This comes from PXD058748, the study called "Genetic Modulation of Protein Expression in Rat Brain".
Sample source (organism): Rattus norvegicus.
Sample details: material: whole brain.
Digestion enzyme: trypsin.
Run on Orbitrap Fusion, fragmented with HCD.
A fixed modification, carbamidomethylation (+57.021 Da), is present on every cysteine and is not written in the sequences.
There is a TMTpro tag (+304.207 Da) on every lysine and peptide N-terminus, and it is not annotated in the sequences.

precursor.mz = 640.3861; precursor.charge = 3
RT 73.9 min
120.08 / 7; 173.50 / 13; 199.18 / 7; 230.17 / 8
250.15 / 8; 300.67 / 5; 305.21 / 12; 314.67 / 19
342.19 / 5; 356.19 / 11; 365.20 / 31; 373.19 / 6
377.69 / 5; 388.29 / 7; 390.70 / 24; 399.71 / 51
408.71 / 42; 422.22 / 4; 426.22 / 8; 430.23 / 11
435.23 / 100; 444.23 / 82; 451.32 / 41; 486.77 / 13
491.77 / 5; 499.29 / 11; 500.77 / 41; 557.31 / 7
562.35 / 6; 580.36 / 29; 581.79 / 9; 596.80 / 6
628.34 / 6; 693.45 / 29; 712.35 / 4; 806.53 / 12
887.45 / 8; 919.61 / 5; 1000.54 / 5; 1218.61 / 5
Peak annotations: b2++ (250.15), cleaved tag (305.21), b3++ (314.67), b4-H2O++ (356.19), b4++ (365.20), b5-H2O++ (399.71), b5++ (408.71), b6-H2O++ (435.23), b6++ (444.23), y1 (451.32), b7-H2O++ (491.77), b2 (499.29), b7++ (500.77), b8++ (557.31), y2-H2O (562.35), y2 (580.36), b3 (628.34), y3 (693.45), y4 (806.53), b6 (887.45), y5 (919.61), b7 (1000.54)
Top hit: GHETSALLILEK
Conf.: high
PTMs: only the fixed ones
Share of listed intensity explained: 79%
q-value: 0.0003
Order not shown by the fragments: G1-H2